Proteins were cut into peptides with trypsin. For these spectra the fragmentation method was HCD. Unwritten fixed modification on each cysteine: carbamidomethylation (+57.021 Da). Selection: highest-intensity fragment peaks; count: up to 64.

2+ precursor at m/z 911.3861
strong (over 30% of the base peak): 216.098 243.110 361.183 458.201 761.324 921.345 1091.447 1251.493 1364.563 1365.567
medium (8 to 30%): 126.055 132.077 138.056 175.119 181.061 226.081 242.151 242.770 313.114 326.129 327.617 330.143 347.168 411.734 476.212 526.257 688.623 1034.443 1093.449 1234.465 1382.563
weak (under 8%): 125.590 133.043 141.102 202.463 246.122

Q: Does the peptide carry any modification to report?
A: No.

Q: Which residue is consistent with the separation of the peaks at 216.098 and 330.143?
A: Subtraction gives 114.045, which matches the residue mass of asparagine (N) (114.043).

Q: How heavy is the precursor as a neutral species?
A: 1820.758 Da, which is the difference m/z − 1.00728 multiplied by 2.

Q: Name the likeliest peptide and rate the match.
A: SQNQLCGLCGNNDGER
Estimated probability: 0.99

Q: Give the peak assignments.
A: 133.04 immonium C(cam), 175.12 y1, 216.10 b2, 242.15 int(QL), 243.11 int(QN), 313.11 b3-NH3, 330.14 b3, 361.18 y3, 458.20 b4, 476.21 y4, 761.32 y7, 921.35 y8, 1034.44 y9, 1091.45 y10, 1234.47 y11-NH3, 1251.49 y11, 1364.56 y12, 1365.57 y12+i